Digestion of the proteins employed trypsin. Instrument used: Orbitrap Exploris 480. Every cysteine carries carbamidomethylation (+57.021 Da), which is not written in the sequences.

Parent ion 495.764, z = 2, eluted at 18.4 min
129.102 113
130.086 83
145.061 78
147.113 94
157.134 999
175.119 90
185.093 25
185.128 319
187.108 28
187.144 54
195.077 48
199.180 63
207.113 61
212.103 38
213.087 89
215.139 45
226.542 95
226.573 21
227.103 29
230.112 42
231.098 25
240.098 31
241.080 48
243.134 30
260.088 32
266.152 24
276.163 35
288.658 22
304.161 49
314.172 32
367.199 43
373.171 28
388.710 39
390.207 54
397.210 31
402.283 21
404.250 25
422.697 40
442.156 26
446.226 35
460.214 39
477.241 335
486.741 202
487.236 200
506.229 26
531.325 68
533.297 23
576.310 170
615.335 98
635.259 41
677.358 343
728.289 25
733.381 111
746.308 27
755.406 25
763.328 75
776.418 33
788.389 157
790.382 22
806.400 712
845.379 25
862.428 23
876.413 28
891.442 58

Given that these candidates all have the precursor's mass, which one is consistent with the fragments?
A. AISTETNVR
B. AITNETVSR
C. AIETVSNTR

C fits best.

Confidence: confident
Interpreted peaks: a2+ = 157.13 | y1+ = 175.12 | b2+ = 185.13 | internal-VS = 187.11 | internal-ET-H2O = 213.09 | internal-IE-CO = 215.14 | internal-ET = 231.10 | internal-IE = 243.13 | y5++ = 288.66 | b3+ = 314.17 | y3+ = 390.21 | b4-H2O+ = 397.21 | y4-NH3+ = 460.21 | y4+ = 477.24 | y5+ = 576.31 | y6+ = 677.36 | y7-H2O+ = 788.39 | y7+ = 806.40